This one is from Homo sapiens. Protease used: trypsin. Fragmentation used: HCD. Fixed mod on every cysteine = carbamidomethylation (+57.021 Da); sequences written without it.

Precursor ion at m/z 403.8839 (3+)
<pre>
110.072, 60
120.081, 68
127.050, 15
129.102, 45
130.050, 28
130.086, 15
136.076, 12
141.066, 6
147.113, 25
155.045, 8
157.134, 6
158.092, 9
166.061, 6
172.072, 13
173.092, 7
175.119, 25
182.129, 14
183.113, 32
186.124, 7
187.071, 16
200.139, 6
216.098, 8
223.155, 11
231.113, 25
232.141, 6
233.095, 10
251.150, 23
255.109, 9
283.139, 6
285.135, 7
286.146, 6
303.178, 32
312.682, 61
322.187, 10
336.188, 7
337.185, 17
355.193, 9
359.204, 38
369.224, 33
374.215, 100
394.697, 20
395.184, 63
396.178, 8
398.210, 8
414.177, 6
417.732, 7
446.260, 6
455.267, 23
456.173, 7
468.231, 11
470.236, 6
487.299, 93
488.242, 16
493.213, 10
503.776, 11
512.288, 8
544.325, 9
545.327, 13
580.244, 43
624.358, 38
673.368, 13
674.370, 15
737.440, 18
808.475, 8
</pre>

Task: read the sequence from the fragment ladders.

Neutral precursor mass: 1208.630 Da, from m/z 403.8839 at charge 3+.

Starting from water plus a proton (19.018), the y series reads from the C-terminus:
y1 175.119: +156.101 = R
y2 232.141: +57.022 = G
y3 303.178: +71.037 = A
y4 374.215: +71.037 = A
y5 487.299: +113.084 = L/I
y6 624.358: +137.059 = H
y7 737.440: +113.082 = L/I
y8 808.475: +71.035 = A
Subtract the last y ion from the whole peptide (MH+): 401.16 = an open gap

That gives [401.16]ALHLAAGR; these steps do not settle the rest. Each L may be isoleucine.

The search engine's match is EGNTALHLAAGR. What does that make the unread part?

EGNT weighs 401.155, for the gap of 401.16.
The whole peptide comes to 1208.626 Da, against 1208.630 measured.

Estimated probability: 99%
Assigned peaks: imm H = 110.072; y1-NH3 = 158.092; internal GN = 172.072; internal TA = 173.092; y1 = 175.119; b2 = 187.071; internal NT = 216.098; internal LH-CO = 223.155; y2 = 232.141; internal LH = 251.150; y3 = 303.178; y6++ = 312.682; internal ALH = 322.187; y7++ = 369.224; y4 = 374.215; precursor-NH3+++ = 398.210; y9-H2O++ = 446.260; y9++ = 455.267; b5-NH3 = 456.173; y5 = 487.299; y10-NH3++ = 503.776; y10++ = 512.288; y6 = 624.358; y7 = 737.440; y8 = 808.475